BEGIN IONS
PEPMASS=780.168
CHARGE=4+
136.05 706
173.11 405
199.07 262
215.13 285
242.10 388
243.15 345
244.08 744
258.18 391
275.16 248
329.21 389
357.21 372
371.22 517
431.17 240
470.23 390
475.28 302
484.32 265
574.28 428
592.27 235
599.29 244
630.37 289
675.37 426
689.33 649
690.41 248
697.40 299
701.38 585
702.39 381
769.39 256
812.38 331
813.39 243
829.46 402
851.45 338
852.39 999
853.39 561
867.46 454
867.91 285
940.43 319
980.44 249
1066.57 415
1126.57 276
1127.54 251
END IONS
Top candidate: LQEIINQLENVKPETTFYQQAQELLK [60%]; something unlisted [40%]
Labelled peaks: [(136.05, "immonium Y"), (242.10, "b2"), (371.22, "b3"), (484.32, "b4 or y4-H2O"), (630.37, "y5"), (701.38, "y6"), (829.46, "y7")]

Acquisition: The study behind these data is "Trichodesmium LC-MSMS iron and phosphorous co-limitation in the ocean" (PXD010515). Derived from Trichodesmium erythraeum IMS101. The sample: strain: IMS101. Proteins were proteolysed with trypsin. Source instrument: Orbitrap Fusion. Expect fragment mass errors of up to 0.5 m/z.